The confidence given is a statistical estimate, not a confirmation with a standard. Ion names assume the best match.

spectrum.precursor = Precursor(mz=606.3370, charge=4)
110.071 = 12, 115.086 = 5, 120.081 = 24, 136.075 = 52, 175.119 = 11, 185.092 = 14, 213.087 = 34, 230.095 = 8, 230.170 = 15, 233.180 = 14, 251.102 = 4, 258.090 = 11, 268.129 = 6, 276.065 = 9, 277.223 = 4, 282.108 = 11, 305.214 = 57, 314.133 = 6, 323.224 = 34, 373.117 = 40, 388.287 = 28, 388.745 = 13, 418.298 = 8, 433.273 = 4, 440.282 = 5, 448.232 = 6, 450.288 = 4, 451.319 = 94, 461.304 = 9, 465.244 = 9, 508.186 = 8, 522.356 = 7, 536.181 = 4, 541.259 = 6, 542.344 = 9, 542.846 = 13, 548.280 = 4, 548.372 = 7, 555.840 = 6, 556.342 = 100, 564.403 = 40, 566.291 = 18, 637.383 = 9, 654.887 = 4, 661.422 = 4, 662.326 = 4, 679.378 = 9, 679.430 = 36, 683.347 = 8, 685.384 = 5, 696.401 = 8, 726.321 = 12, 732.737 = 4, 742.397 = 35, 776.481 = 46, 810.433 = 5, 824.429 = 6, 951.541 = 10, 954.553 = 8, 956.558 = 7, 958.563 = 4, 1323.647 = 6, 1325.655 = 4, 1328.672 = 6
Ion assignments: 136.08 [immonium Y], 185.09 [internal PD-CO], 213.09 [internal PD], 230.10 [internal PC(cam)-CO], 258.09 [internal PC(cam)], 276.07 [internal C(cam)D], 305.21 [cleaved tag], 373.12 [internal PC(cam)D], 388.75 [y4++], 451.32 [y1], 465.24 [b1], 536.18 [internal PC(cam)DY], 548.28 [b2-H2O], 556.34 [b4++], 564.40 [y2], 566.29 [b2], 661.42 [y3-H2O], 679.38 [b3], 679.43 [y3], 742.40 [b7++], 776.48 [y4]
Likeliest peptide: (tmtpro)-C(cam)TLK(tmtpro)PC(cam)DYPDIK(tmtpro)
Match confidence: high
Modifications: a TMTpro tag on the N-terminus, carbamidomethylation on C1, a TMTpro tag on K4, carbamidomethylation on C6 and a TMTpro tag on K12 | Formula: C89[13C]21H179N19[15N]6O30S2 | Backbone bonds with an ion: 9 of 11

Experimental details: Organism: Homo sapiens. Proteolysis: trypsin. Instrument: Orbitrap Exploris 480, HCD.